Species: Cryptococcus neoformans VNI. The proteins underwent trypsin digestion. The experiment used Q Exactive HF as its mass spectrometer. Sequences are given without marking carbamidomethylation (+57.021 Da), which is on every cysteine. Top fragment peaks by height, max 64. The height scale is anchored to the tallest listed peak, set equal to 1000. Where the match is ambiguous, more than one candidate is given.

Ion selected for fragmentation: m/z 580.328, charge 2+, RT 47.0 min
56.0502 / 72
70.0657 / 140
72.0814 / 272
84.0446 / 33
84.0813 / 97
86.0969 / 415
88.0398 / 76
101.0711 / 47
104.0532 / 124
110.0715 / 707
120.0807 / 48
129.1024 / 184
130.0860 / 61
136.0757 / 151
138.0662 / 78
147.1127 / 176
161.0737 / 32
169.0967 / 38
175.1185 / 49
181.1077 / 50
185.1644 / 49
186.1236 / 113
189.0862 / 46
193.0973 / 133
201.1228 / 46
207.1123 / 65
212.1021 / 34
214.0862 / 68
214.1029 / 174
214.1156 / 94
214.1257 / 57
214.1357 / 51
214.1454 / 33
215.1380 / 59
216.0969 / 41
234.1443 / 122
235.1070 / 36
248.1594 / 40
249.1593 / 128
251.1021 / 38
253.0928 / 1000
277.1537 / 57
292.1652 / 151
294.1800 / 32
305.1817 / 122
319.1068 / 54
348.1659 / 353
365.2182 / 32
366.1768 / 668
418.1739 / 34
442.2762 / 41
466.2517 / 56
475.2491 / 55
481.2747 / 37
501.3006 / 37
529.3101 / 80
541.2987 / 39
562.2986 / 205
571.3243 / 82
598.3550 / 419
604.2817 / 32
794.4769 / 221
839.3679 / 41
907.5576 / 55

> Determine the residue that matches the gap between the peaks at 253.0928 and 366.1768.
That is a gap of 113.0840, so it matches leucine or isoleucine (L/I) (residue mass 113.0841).

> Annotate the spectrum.
147.1127: y1 +K
234.1443: y2 +S
305.1817: y3 +A
501.3006: y5 +PV
598.3550: y6 +P
794.4769: y8 +PV
907.5576: y9 +L
253.0928: b2 +HD
366.1768: b3 +L
562.2986: b5 +PV
129.1024: y1-H2O
130.0860: y1-NH3
348.1659: b3-H2O
571.3243: parent-H2O(2+)
294.1800: PVP internal
365.2182: PPVA internal
70.0657: Imm-P
72.0814: Imm-V
84.0813: Imm-K-NH3
86.0969: Imm-L/I
88.0398: Imm-D
110.0715: Imm-H

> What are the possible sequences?
HDLPVPPVASK, probability 99%

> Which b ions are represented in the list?
b2, b3 and b5.

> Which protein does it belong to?
Phospho-2-dehydro-3-deoxyheptonate aldolase (CNAG_01400, J9VJU9), residues 32 to 42.